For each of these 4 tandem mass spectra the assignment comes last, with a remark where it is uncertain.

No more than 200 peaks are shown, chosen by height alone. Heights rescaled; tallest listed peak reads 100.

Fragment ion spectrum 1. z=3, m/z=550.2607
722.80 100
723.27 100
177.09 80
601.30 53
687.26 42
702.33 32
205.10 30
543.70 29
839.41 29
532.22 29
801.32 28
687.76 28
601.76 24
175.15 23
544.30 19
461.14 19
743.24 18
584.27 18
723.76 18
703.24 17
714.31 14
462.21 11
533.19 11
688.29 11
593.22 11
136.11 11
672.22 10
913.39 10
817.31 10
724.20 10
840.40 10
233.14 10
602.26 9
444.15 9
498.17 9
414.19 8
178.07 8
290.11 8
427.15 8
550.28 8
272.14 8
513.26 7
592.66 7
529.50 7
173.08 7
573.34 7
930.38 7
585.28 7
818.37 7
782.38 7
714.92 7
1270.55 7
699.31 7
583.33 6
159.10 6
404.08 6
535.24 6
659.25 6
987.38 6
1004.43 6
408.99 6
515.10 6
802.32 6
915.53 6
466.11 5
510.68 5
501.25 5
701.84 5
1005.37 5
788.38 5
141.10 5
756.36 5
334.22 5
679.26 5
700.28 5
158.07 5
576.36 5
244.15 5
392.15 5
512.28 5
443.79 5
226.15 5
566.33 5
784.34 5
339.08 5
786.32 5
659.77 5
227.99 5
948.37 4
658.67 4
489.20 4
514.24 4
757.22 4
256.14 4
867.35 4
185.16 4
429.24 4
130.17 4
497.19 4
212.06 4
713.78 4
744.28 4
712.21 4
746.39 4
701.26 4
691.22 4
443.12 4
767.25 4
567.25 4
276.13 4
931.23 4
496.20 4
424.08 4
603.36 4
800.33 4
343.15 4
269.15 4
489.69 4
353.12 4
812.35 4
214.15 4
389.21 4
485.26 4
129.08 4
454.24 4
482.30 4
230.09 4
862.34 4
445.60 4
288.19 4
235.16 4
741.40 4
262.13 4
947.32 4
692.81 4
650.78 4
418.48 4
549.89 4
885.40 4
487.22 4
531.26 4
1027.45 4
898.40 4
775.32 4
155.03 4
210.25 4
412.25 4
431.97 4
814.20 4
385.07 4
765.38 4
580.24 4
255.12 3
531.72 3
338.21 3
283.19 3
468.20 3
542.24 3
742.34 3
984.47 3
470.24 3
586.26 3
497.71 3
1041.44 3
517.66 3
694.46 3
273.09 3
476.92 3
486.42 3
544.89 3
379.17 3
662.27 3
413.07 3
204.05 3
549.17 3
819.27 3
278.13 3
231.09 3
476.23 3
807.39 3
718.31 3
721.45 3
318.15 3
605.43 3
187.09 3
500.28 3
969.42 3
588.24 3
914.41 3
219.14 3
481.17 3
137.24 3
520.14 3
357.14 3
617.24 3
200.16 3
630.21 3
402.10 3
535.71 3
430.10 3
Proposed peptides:
* GFAGDDRLN(deam)GLAGNDR (0.95)
Modifications: deamidation on N9
Chemical formula: C67H105N23O26
Monoisotopic mass: 1647.7601 Da
Mass error: +0.1 ppm
Share of listed intensity explained: 33%
Protein match: Hemolysin-type calcium-binding region (Tery_2055, Q113M8)
Neutral mass: 1647.760 Da
Peak assignments:
- 175.15: y1
- 177.09: a2
- 205.10: b2
- 276.13: b3
- 290.11: y2
- 444.15: y4-17
- 461.14: y4
- 532.22: y5
- 533.19: y5 M+1
- 543.70: y10^2+
- 601.30: y11^2+
- 687.26: y13^2+
- 702.33: y7
- 703.24: y7 M+1
- 714.31: y14-17^2+ or y14-18^2+
- 722.80: y14^2+
- 817.31: y8
- 913.39: y9-17
- 914.41: y9-17 M+1
- 1004.43: b10

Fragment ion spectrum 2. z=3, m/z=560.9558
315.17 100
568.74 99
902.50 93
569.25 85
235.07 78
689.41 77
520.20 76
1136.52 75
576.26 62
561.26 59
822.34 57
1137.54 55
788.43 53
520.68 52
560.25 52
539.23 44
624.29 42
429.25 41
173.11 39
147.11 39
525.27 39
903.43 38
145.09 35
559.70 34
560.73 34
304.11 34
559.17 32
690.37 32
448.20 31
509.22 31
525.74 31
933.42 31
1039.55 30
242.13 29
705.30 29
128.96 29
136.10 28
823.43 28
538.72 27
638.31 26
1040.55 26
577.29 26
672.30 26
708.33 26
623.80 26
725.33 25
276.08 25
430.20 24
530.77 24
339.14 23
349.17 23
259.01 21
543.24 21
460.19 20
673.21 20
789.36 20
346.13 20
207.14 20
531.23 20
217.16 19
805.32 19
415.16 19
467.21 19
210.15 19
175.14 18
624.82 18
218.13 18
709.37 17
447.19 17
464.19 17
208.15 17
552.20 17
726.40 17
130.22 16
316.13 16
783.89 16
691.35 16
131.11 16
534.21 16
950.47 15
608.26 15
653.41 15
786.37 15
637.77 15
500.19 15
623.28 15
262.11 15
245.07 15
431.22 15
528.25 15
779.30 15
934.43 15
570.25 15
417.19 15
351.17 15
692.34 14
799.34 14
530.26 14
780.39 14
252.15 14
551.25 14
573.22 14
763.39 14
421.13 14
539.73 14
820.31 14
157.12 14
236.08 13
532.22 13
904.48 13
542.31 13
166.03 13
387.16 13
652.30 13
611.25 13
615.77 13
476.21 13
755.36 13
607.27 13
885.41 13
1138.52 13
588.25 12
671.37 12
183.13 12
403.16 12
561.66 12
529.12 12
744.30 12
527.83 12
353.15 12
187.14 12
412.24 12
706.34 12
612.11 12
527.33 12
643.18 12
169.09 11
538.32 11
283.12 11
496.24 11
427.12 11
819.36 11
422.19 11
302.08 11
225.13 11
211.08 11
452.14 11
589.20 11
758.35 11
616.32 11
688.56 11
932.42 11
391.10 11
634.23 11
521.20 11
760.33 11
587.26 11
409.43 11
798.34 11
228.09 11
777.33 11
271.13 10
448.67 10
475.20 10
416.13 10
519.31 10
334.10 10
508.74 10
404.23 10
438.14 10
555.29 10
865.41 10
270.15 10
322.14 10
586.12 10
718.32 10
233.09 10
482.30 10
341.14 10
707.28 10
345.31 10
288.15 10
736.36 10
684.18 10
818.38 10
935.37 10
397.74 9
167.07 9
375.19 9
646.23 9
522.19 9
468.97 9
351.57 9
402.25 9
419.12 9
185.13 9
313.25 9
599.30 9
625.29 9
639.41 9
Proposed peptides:
* N(deam)GMLQPHNVIFNPAK (0.95)
Modifications: deamidation on N1
Chemical formula: C75H117N21O21S
Monoisotopic mass: 1679.8454 Da
Mass error: +0.1 ppm
Share of listed intensity explained: 27%
Protein match: Plastocyanin (Tery_2563, Q111R2)
Neutral mass: 1679.846 Da
Peak assignments:
- 145.09: a2
- 147.11: y1
- 173.11: b2
- 218.13: y2
- 276.08: a3
- 304.11: b3
- 315.17: y3
- 417.19: b4
- 429.25: y4
- 447.19: b8^2+
- 520.20: y9^2+
- 568.74: y10^2+
- 576.26: y5
- 577.29: y5 M+1
- 689.41: y6
- 690.37: y6 M+1
- 779.30: b7
- 788.43: y7
- 789.36: y7 M+1
- 902.50: y8
- 903.43: y8 M+1
- 1039.55: y9
- 1136.52: y10
- 1137.54: y10 M+1

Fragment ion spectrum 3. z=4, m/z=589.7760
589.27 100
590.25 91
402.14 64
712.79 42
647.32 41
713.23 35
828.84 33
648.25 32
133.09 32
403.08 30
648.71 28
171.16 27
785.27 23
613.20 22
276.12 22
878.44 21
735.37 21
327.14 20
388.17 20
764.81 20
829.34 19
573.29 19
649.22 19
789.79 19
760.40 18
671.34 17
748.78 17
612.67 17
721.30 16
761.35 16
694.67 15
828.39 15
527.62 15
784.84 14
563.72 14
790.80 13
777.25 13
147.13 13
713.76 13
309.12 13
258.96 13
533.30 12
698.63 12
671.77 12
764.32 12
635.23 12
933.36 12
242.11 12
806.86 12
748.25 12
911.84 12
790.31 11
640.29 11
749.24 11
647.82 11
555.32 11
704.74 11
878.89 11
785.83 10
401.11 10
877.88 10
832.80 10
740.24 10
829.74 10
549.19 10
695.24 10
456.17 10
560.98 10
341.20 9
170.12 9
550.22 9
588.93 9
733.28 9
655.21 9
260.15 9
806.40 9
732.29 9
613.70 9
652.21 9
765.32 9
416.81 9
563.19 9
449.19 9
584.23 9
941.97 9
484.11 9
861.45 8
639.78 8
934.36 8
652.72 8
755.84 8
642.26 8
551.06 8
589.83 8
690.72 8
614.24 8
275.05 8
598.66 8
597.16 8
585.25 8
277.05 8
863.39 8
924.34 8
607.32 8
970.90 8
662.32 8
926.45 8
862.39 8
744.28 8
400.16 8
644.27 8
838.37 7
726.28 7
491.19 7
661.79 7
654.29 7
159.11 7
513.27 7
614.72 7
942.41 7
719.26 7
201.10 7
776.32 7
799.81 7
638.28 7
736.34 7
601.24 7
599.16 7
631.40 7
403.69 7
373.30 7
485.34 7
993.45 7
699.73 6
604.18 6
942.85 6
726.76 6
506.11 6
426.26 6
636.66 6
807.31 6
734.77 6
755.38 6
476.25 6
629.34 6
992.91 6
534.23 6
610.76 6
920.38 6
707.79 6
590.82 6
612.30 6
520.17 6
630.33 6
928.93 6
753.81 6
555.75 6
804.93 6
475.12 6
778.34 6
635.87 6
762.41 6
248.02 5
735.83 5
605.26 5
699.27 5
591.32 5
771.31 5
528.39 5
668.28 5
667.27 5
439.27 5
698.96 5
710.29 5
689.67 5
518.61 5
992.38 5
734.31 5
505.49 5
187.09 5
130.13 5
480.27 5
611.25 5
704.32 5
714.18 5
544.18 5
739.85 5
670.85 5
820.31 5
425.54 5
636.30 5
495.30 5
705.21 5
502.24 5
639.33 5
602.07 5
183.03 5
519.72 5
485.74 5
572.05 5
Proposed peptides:
* DC(cam)PTQVSVEAVAEATINC(cam)LLK and a calcium ion in place of two protons (+37.947 Da), position not fixed by the fragments (0.40)
Neutral mass: 2355.075 Da
Peak assignments:
- 147.13: y1
- 276.12: b2
- 373.30: y3
- 533.30: y4
- 534.23: y4 M+1
- 613.20: b11^2+
- 647.32: y5
- 648.71: b12^2+
- 712.79: b13^2+
- 735.37: y13^2+
- 760.40: y6
- 785.27: y14^2+
- 828.84: y15^2+
- 861.45: y7

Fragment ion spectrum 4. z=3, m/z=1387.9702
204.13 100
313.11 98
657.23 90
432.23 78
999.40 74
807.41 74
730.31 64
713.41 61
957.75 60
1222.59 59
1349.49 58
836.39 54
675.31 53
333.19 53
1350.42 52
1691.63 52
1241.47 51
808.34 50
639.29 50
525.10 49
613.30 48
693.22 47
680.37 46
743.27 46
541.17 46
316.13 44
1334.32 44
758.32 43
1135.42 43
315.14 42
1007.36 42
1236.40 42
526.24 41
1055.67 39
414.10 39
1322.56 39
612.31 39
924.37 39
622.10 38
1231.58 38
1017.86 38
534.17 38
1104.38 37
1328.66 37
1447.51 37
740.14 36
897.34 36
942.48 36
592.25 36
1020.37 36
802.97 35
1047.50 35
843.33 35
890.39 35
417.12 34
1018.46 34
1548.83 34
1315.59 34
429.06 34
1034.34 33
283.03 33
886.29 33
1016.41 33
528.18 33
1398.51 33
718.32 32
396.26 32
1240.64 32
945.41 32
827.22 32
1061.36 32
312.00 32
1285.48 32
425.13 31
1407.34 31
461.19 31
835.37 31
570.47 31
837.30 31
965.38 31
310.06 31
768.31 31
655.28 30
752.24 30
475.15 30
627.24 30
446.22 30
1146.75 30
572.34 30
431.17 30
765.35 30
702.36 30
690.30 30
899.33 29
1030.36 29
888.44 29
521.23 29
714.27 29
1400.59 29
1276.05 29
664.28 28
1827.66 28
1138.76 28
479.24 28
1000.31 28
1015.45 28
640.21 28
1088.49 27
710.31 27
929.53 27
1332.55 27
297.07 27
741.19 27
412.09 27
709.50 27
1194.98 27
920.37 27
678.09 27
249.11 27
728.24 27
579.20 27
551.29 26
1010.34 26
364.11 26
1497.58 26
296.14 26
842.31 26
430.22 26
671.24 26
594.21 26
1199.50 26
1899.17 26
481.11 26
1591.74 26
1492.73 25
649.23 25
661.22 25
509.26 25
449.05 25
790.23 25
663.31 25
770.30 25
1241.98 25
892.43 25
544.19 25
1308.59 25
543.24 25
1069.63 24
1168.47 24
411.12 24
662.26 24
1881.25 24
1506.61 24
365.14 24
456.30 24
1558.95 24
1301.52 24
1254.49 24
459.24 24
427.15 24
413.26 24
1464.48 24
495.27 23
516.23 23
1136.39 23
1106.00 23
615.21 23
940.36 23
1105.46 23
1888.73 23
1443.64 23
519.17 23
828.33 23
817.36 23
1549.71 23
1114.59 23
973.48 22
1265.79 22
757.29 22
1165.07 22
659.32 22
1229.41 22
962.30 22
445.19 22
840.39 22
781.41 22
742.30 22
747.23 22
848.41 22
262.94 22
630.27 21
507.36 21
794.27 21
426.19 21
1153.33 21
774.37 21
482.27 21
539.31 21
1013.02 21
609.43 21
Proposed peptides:
* TPNTENTFEAEDFDTLVDSPFEIGNHQLYQFEVEGK via the M+1 peak (0.90)
Modifications: none
Chemical formula: C185H266N44O66
Monoisotopic mass: 4159.8811 Da
Share of listed intensity explained: 20%
Protein match: Peptidase M61 (Tery_1038, Q117B4)
Neutral mass: 4160.889 Da (M+1 peak)
Peak assignments:
- 204.13: y2
- 296.14: b3-17
- 313.11: b3
- 333.19: y3
- 414.10: b4
- 432.23: y4
- 543.24: b5
- 544.19: y5-17
- 639.29: b6-18
- 657.23: b6
- 690.30: y6-18
- 758.32: b7
- 836.39: y7
- 837.30: y7 M+1
- 999.40: y8
- 1000.31: y8 M+1
- 1016.41: b9-18
- 1020.37: b18^2+
- 1034.34: b9
- 1061.36: y18^2+
- 1135.42: y29^3+
- 1168.47: y20^2+
- 1240.64: y10
- 1276.05: y22^2+
- 1349.49: b12
- 1350.42: b12 M+1
- 1464.48: y25^2+
- 1548.83: y13
- 1549.71: y13 M+1

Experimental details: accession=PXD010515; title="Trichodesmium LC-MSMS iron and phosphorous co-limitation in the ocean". This sample is of Trichodesmium erythraeum IMS101 origin. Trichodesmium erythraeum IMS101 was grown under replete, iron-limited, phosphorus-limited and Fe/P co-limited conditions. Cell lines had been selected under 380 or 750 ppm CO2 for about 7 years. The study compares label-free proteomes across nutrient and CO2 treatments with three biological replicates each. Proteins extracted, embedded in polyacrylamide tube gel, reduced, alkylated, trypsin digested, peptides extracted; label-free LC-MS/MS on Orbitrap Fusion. Sample details: strain: IMS101. Enzyme used for proteolysis: trypsin. The experiment used Orbitrap Fusion as its mass spectrometer. Fragment m/z values are accurate only to about 0.5.